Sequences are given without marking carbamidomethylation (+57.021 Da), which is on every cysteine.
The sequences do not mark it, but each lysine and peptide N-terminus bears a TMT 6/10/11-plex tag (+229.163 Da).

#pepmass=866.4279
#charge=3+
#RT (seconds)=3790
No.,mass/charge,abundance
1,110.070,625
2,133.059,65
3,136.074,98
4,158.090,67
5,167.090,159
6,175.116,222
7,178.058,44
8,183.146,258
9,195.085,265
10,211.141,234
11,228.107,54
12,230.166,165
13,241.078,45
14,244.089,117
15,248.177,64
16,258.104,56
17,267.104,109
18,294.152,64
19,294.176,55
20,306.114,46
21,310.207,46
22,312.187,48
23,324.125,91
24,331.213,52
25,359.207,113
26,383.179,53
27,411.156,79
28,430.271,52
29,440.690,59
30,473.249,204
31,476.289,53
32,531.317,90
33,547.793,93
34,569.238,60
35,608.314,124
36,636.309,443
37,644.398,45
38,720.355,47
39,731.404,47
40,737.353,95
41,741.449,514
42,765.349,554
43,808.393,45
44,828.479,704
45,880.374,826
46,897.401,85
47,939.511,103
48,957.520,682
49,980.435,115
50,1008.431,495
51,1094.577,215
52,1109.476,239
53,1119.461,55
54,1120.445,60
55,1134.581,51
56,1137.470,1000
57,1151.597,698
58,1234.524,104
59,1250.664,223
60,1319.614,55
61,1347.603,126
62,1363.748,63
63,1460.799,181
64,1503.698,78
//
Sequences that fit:
1. ENYEDQEPLVGHESPITLAAR | 0.99
Elemental formula: C110[13C]4H178N29[15N]O39 | Mass error: -13.6 ppm | Share of listed intensity explained: 94% | Backbone bonds with an ion: 18 of 20 | Species: Mus musculus | Measured neutral mass: 2596.262 Da
Ion assignments: 110.070 [H immonium]; 136.074 [Y immonium]; 158.090 [y1-17]; 167.090 [int. GH-28]; 175.116 [y1]; 183.146 [int. PL-28]; 195.085 [int. GH]; 211.141 [int. PL]; 230.166 [intact tag]; 244.089 [int. DQ]; 258.104 [int. QE]; 267.104 [int. HE]; 294.152 [int. VGH]; 294.176 [int. PIT-18]; 306.114 [int. GHE-18]; 310.207 [int. PLV]; 312.187 [int. PIT]; 324.125 [int. GHE]; 331.213 [a1]; 359.207 [b1]; 411.156 [int. GHES]; 430.271 [y4]; 473.249 [b2]; 531.317 [y5]; 547.793 [y10^2+]; 608.314 [a3]; 636.309 [b3]; 644.398 [y6]; 737.353 [a4]; 741.449 [y7]; 765.349 [b4]; 828.479 [y8]; 880.374 [b5]; 939.511 [y9-18]; 957.520 [y9]; 980.435 [a6]; 1008.431 [b6]; 1094.577 [y10]; 1109.476 [a7]; 1119.461 [b7-18]; 1120.445 [b7-17]; 1134.581 [y11-17]; 1137.470 [b7]; 1151.597 [y11]; 1234.524 [b8]; 1250.664 [y12]; 1319.614 [a9]; 1347.603 [b9]; 1363.748 [y13]; 1460.799 [y14]; 1503.698 [b11]

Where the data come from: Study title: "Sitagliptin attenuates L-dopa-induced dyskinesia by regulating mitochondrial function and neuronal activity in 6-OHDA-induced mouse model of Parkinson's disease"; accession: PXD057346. Source organism: Mus musculus. The proteins had been digested by trypsin. Spectra were recorded on Orbitrap Exploris 240 using HCD fragmentation.